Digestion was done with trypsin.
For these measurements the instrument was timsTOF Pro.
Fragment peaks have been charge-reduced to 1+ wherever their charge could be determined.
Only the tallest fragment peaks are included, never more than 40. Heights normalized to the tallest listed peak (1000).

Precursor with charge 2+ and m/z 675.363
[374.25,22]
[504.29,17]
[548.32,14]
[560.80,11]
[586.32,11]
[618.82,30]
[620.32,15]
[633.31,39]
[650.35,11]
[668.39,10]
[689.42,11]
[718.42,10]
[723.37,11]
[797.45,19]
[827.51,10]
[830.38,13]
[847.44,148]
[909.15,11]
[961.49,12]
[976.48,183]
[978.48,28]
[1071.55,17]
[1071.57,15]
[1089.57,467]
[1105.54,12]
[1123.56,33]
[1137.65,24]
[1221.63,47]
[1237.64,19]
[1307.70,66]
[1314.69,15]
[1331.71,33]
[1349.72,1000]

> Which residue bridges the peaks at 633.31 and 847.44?
The spacing comes out at 214.13. That corresponds to lysine (K) with hydroxyisobutyrylation, residue mass 214.13.

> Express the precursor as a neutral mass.
Mass (neutral) 1348.711 Da, computed as (m/z − 1.00728) × 2.

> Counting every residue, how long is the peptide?
Number of residues: 10.

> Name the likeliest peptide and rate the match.
- LFLEK(hib)DEEIK 0.90

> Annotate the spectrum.
mz,ion
618.82,y9²⁺
633.31,y5
847.44,y6
961.49,b7
976.48,y7
1071.57,y8-H2O
1089.57,y8
1349.72,precursor

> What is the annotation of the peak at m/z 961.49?
You are looking at b7 at m/z 961.49, which corresponds to the first 7 residues (LFLEKDE), charge 1+.